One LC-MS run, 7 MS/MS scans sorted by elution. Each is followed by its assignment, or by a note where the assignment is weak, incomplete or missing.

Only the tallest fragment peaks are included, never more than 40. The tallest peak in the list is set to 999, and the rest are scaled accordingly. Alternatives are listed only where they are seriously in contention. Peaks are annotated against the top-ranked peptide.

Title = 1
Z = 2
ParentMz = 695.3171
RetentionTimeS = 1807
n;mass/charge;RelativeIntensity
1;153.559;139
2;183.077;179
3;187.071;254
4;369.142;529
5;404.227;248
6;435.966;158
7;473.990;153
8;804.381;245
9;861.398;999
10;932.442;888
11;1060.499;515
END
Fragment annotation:
y4: 404.227
y8: 804.381
y9 +G: 861.398
y10 +A: 932.442
y12 +GA: 1060.499
b2-H2O: 183.077
b4-H2O: 369.142
int. EG: 187.071
Sequence: EAEGAAGGVEDTGAR (prob. 90%)
Monoisotopic mass: 1388.6168 Da
Precursor mass error: +2.0 ppm
Backbone bonds with an ion: 5 of 14
Protein's organism: Chlamydomonas reinhardtii

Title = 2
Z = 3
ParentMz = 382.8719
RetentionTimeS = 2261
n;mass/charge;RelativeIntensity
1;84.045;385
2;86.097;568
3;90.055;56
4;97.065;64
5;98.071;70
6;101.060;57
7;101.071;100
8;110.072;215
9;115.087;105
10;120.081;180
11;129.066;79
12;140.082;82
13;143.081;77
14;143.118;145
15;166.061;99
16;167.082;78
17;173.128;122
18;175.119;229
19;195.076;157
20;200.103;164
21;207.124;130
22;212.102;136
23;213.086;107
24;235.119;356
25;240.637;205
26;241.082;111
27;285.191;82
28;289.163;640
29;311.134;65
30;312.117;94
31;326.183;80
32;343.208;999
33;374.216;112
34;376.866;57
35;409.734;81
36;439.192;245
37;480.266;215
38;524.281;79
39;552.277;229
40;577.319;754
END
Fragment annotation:
y1 +R: 175.119
y3 +PA: 343.208
y4 +H: 480.266
y4²⁺: 240.637
y5 +P: 577.319
y5²⁺: 289.163
y7²⁺ +GL: 374.216
y8²⁺ +A: 409.734
y3-NH3: 326.183
b2-NH3: 241.082
b3-H2O: 311.134
b3-NH3: 312.117
b5-H2O: 439.192
b6-H2O: 552.277
a1: 101.071
p-H2O³⁺: 376.866
int. AA-CO: 115.087
int. AG: 129.066
int. AA: 143.081
int. AAG: 200.103
int. PH-CO: 207.124
int. PH: 235.119
Imm-E-H2O: 84.045
Imm-L/I: 86.097
Imm-H: 110.072
Sequence: QEAAGLPHPAR (prob. 99%)
Monoisotopic mass: 1145.5942 Da
Precursor mass error: -0.2 ppm
Backbone bonds with an ion: 6 of 10
Protein's organism: Chlamydomonas reinhardtii

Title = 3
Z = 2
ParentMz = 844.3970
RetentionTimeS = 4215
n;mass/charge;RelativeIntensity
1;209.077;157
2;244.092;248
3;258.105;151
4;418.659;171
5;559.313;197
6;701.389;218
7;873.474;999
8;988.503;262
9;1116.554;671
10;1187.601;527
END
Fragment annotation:
y5: 559.313
y7 +AA: 701.389
y9 +TA: 873.474
y10 +D: 988.503
y11 +Q: 1116.554
y12 +A: 1187.601
b2 +NE: 244.092
int. EQ: 258.105
Sequence: NEQEAQDTAAALAEAR (prob. 90%)
Monoisotopic mass: 1686.7809 Da
Precursor mass error: -0.9 ppm
Backbone bonds with an ion: 7 of 15
Protein's organism: Chlamydomonas reinhardtii

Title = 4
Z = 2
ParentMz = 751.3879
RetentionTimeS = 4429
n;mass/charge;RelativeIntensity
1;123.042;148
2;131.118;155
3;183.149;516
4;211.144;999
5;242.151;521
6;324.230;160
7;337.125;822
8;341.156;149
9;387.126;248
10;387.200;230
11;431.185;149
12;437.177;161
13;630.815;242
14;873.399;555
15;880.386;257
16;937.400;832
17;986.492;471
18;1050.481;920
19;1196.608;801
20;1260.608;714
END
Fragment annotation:
y8: 880.386
y9 +G: 937.400
y10 +L: 1050.481
y12 +PL: 1260.608
y12²⁺: 630.815
b2 +LQ: 242.151
y9-CH4SO: 873.399
y10-CH4SO: 986.492
Sequence: LQPLLGASAEEM[+15.9949]AR (prob. 90%)
Monoisotopic mass: 1500.7606 Da
Precursor mass error: +0.4 ppm
Backbone bonds with an ion: 4 of 13
Protein's organism: Chlamydomonas reinhardtii

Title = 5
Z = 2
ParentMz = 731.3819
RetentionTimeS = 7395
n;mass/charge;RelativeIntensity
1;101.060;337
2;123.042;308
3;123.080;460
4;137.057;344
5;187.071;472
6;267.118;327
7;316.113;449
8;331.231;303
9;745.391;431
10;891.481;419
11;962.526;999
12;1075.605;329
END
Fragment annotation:
y3 +ALK: 331.231
y9: 891.481
y10 +A: 962.526
y11 +L: 1075.605
b2 +AD: 187.071
b3 +E: 316.113
Sequence: ADEALAAAEAFAALK (prob. 90%)
Monoisotopic mass: 1460.7511 Da
Precursor mass error: -1.3 ppm
Backbone bonds with an ion: 6 of 14
Protein's organism: Chlamydomonas reinhardtii

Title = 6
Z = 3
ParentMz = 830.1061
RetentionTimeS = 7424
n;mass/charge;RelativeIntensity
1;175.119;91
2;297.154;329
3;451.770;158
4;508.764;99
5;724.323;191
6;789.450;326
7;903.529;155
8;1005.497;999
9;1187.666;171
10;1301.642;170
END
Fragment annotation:
y1 +R: 175.119
y6: 724.323
y9 +PAL: 1005.497
y12 +PAQ: 1301.642
b8: 789.450
b12: 1187.666
int. PAQ: 297.154
Sequence: LPPPEIAAIVDAPAQPALSYSPDR (prob. 60%)

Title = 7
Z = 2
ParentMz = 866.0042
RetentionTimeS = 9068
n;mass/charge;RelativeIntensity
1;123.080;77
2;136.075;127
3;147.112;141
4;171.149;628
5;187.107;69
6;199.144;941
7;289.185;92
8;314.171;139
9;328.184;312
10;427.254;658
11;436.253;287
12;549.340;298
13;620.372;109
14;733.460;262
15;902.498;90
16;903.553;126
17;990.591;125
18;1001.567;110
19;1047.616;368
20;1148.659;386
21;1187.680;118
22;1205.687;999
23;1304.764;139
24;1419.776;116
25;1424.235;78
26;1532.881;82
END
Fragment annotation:
y1 +K: 147.112
y3 +AA: 289.185
y4 +F: 436.253
y5 +L: 549.340
y6 +A: 620.372
y7 +L: 733.460
y9 +GI: 903.553
y10 +S: 990.591
y11 +G: 1047.616
y12 +T: 1148.659
y13 +G: 1205.687
y14 +V: 1304.764
y15 +D: 1419.776
y16 +L: 1532.881
b2 +VV: 199.144
b4 +LD: 427.254
y13-H2O: 1187.680
a2: 171.149
int. VLD: 328.184
Sequence: VVLDVGTGSGILALFAAK (prob. 99%)
Monoisotopic mass: 1729.9978 Da
Precursor mass error: -2.3 ppm
Backbone bonds with an ion: 14 of 17
Protein's organism: Chlamydomonas reinhardtii

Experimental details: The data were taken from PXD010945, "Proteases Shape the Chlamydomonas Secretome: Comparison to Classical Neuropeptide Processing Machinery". organism=Chlamydomonas reinhardtii. Peptides were produced with trypsin as the protease. MS/MS acquired on Orbitrap Fusion.